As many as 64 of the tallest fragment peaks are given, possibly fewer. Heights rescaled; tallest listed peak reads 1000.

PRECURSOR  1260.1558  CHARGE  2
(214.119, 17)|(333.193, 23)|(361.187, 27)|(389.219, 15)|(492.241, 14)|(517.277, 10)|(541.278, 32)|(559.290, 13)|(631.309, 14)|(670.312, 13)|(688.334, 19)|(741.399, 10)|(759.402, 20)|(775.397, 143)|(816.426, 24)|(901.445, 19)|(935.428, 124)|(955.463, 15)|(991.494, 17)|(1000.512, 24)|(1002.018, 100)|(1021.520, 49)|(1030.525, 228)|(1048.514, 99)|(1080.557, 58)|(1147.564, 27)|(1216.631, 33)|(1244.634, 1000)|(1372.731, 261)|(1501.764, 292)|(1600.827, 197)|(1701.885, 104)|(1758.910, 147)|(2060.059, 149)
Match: AAAFVGPFGTVEKPVLC[Carbamidomethyl]PSVTTDR
Confidence in the match: confident
Calculated mass: 2518.2890 Da
Mass error: +3.2 ppm
Matched intensity: 92%
Bond coverage: 15 of 23
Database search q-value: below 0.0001
Source protein: Cytochrome c oxidase, putative (BN1205_039200, B6KPB2)
Position in protein: 172-195
Assignments:
| m/z | ion |
|---|---|
| 214.119 | b3 |
| 333.193 | a4 |
| 361.187 | b4 |
| 389.219 | int(AAFV) |
| 492.241 | y4 |
| 517.277 | b6 |
| 631.309 | int(PFGTVE) |
| 775.397 | y7 |
| 901.445 | b10-H2O |
| 935.428 | y8 |
| 1000.512 | b11-H2O |
| 1002.018 | y18 2+ |
| 1021.520 | y19-H2O 2+ |
| 1030.525 | y19 2+ |
| 1048.514 | y9 |
| 1147.564 | b12 |
| 1244.634 | y11 |
| 1372.731 | b14 |
| 1501.764 | y13 |
| 1600.827 | y14 |
| 1701.885 | y15 |
| 1758.910 | y16 |
| 2060.059 | y19 |

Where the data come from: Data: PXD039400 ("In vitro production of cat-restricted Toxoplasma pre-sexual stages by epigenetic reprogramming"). Species in the dataset: Homo sapiens and Toxoplasma gondii RH. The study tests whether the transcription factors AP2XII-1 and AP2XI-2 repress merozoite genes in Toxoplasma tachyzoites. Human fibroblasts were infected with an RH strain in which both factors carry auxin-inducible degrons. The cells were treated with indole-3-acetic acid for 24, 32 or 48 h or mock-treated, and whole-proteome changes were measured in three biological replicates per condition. Conditions of this sample: strain: RH AP2XII-1 mAID / AP2XI-2 mAID; material: infected human foreskin fibroblast cells; genotype: AP2XII-1 and AP2XI-2 conditional double knockdown (auxin-inducible degron); treatment: indole-3-acetic acid (AP2 depletion); time: 48 h; medium: DMEM with 10% fetal bovine serum. Proteins were digested with trypsin. The measurements were made on Q Exactive HF.